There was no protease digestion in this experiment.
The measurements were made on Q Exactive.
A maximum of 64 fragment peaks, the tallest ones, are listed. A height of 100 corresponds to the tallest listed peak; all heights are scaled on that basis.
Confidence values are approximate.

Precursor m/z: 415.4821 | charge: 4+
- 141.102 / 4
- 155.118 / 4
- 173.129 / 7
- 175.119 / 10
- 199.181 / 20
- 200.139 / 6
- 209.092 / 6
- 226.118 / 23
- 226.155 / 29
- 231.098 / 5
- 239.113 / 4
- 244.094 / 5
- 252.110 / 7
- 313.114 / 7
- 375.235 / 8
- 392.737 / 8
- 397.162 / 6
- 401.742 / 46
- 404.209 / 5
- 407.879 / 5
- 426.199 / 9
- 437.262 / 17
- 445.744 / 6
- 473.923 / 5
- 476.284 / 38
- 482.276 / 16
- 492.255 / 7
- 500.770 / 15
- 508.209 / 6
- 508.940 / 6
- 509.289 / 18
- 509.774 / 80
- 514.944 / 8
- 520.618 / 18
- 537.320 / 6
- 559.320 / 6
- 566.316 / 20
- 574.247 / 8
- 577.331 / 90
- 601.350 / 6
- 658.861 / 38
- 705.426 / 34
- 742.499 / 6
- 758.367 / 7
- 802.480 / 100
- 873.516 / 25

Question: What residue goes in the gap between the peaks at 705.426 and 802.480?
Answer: With a residue mass of 97.053, proline (P) matches the gap of 97.054.

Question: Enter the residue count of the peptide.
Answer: A total of 15 residues.

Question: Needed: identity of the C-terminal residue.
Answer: Threonine [T].

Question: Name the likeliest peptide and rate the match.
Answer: VDKDQSIAPKTTRVT (very strong, 99%)

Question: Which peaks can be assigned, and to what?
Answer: 226.155 [int PK], 244.094 [int DQ], 375.235 [y3], 392.737 [y7-H2O++], 401.742 [y7++], 437.262 [y8++], 476.284 [y4], 482.276 [y13+++], 520.618 [y14+++], 537.320 [y10++], 559.320 [y5-H2O], 577.331 [y5], 601.350 [y11++], 658.861 [y12++], 705.426 [y6], 802.480 [y7], 873.516 [y8]

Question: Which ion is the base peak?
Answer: You are looking at y7 at m/z 802.480, which corresponds to the last 7 residues (PKTTRVT), charge 1+.

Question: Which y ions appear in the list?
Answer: y3, y4, y5, y6, y7, y8, y10, y11, y12, y13 and y14.

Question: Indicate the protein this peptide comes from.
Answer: Dolichyl-diphosphooligosaccharide--protein glycosyltransferase subunit 2 (Rpn2, Q9DBG6, Mus musculus), residues 383 to 397.

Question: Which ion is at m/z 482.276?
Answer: m/z 482.276 = y13+++; the last 13 residues (KDQSIAPKTTRVT), charge 3+.